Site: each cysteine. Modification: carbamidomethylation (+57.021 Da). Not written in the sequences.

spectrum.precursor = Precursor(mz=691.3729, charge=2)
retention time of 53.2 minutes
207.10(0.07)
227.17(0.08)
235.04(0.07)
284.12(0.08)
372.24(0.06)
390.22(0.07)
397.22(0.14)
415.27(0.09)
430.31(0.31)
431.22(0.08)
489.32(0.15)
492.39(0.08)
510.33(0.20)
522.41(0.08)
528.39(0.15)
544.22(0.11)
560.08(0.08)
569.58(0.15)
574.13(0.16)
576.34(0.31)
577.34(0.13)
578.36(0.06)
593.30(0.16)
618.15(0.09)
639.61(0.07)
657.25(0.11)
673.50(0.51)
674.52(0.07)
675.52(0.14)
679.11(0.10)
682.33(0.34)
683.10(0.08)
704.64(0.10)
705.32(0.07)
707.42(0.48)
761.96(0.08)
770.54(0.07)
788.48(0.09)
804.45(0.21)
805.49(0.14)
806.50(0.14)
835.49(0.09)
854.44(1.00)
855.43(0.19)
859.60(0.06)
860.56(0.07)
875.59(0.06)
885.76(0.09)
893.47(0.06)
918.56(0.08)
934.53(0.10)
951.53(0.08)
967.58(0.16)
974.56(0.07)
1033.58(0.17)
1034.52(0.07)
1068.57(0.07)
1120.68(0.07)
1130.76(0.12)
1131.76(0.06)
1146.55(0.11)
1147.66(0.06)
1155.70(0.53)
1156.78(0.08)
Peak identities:
| m/z | ion |
|---|---|
| 854.44 | y7 |
| 1155.70 | y10 |
| 707.42 | y6 |
| 682.33 | parent-H2O++ |
| 576.34 | y5 |
| 510.33 | b5-H2O |
| 855.43 | y7 iso1 |
| 967.58 | y8 |
| 528.39 | b5 |
| 489.32 | y4 |
| 397.22 | b4-H2O |
| 675.52 | b6 |
| 806.50 | b7 |
| 577.34 | y5 iso1 |
| 788.48 | b7-H2O |
| 415.27 | b4 |
| 227.17 | b2 |
| 1156.78 | y10 iso1 |
| 1120.68 | b10 |
| 1068.57 | y9 |
| 390.22 | y3 |
| 974.56 | b9-H2O |
| 893.47 | b8 |
| 372.24 | y3-H2O |
| 875.59 | b8-H2O |
Suggested sequence: LLSTLFMSVQDK (99%)
Modifications: none | Precursor error: -0.8 ppm | Matched intensity: 53% | Bonds covered: 9 of 11 | Taxon: Trypanosoma brucei | Observed mass: 1380.731 Da

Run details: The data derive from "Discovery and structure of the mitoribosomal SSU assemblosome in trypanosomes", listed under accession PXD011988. Sample organism: Trypanosoma brucei brucei TREU927. Recorded for this sample: strain: TREU927; material: affinity-purified mitoribosomal small subunit assembly intermediate. Enzymatic digestion was performed using trypsin. MS used: LTQ Orbitrap Elite. MS2 resolution: low (0.5 m/z tolerance).